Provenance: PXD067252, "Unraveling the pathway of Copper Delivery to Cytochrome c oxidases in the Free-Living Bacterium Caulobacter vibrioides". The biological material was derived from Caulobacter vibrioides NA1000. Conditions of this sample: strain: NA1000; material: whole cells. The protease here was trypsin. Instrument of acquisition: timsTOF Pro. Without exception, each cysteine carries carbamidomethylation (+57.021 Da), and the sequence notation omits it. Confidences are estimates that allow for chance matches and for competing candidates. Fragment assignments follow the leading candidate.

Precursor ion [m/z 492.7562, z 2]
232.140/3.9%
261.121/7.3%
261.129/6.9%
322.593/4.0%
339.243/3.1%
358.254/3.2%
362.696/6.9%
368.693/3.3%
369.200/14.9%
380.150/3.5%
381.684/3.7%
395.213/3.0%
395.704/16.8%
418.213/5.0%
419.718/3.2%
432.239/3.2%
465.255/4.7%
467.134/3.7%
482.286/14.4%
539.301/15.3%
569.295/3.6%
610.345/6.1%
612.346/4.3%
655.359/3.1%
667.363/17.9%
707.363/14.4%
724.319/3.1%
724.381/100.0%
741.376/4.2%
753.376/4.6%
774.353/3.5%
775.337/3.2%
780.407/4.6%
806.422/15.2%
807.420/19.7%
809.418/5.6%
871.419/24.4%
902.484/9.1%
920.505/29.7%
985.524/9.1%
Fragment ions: 232.140 y2, 261.129 b2, 362.696 y8^2, 369.200 y3, 465.255 y4-NH3, 482.286 y4, 539.301 y5, 610.345 y6, 667.363 y7, 707.363 y8-NH3, 724.381 y8, 753.376 b8, 807.420 y9-CH4SO, 871.419 y9
Best candidate: IM[+15.9949]GGAGLHGR (99%)
PTMs: oxidation on M2; Monoisotopic mass: 983.4971 Da; Intensity explained: 61%; Species: Caulobacter vibrioides; Measured neutral mass: 983.498 Da; Order taken from the database: G9-R10